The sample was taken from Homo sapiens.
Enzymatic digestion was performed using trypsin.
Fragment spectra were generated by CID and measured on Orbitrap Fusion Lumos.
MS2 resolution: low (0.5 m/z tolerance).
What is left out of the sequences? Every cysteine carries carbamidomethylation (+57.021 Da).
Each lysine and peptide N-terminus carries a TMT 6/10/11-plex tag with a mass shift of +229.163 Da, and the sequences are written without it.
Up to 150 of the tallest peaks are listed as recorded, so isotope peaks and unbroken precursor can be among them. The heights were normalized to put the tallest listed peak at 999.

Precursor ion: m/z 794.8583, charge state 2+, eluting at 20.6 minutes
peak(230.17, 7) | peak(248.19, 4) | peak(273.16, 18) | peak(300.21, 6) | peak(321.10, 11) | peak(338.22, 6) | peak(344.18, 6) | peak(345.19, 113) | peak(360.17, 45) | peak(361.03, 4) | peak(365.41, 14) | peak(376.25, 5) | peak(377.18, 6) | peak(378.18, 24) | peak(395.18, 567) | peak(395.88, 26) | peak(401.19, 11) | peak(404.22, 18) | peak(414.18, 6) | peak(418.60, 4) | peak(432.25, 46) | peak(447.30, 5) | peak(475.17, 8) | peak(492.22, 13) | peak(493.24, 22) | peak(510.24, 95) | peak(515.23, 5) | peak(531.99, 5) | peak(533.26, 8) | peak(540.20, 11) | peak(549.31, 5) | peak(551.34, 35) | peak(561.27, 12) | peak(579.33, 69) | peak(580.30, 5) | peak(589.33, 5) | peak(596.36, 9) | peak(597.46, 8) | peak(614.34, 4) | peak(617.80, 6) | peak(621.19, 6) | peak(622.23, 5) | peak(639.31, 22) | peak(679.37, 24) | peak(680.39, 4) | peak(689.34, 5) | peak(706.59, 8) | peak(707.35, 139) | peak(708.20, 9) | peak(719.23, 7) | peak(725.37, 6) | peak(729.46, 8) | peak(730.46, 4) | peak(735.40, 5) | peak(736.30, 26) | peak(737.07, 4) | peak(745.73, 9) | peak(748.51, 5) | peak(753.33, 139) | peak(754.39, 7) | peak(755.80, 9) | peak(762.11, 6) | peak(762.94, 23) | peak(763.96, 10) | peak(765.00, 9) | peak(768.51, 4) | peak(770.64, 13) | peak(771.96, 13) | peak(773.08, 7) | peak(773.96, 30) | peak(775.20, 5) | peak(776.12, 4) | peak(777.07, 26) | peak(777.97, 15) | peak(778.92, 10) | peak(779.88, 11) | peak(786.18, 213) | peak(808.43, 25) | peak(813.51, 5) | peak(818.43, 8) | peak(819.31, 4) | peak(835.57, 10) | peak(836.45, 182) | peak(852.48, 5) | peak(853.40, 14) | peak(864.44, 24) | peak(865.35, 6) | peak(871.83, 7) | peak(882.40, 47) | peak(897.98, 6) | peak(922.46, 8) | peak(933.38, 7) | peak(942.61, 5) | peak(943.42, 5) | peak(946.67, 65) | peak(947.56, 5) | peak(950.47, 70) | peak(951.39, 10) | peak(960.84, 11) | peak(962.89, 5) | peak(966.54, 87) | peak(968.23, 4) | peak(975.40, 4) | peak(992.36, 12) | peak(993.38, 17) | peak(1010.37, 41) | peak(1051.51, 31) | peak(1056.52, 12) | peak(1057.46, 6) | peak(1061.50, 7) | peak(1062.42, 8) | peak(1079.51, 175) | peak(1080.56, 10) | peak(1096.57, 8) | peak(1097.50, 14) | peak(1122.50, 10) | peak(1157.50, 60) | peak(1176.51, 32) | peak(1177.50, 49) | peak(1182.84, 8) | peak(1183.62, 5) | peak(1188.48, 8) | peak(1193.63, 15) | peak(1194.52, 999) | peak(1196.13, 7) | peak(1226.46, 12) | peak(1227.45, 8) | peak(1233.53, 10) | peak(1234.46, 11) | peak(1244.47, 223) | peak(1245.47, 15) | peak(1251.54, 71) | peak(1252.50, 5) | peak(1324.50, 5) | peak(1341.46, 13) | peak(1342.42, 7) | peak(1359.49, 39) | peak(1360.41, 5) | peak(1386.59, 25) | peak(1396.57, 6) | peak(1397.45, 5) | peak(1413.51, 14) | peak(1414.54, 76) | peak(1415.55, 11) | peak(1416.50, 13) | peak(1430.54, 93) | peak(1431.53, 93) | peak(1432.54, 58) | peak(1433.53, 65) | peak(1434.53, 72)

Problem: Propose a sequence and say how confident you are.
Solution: DSFQENEDGYR
How sure: confident

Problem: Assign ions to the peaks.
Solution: 1194.52 b8, 395.18 y3, 1244.47 y10, 786.18 parent-18^2+, 836.45 b5, 1079.51 b7, 707.35 b4, 753.33 y6, 345.19 b1, 510.24 y4, 1414.54 b10, 1251.54 b9, 950.47 b6, 579.33 b3, 1157.50 y9, 1177.50 b8-17, 882.40 y7, 432.25 b2, 1010.37 y8, 551.34 a3, 1176.51 b8-18, 1051.51 a7, 736.30 y6-17, 1386.59 a10, 808.43 a5, 864.44 y7-18, 378.18 y3-17, 679.37 a4, 639.31 y5, 493.24 y4-17, 1245.47 y10 13C, 1415.55 b10 13C, 1080.56 b7 13C, 951.39 b6 13C, 708.20 b4 13C, 754.39 y6 13C, 580.30 b3 13C, 1252.50 b9 13C

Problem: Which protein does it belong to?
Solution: Terminal uridylyltransferase 7 (TUT7, Q5VYS8), residues 131 to 141.

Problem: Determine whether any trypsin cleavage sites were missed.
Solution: No site was missed.

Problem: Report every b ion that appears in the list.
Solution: b1, b2, b3, b4, b5, b6, b7, b8, b9 and b10.

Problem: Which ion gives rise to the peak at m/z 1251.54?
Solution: You are looking at b9 at m/z 1251.54, which corresponds to the first 9 residues (DSFQENEDG), charge 1+.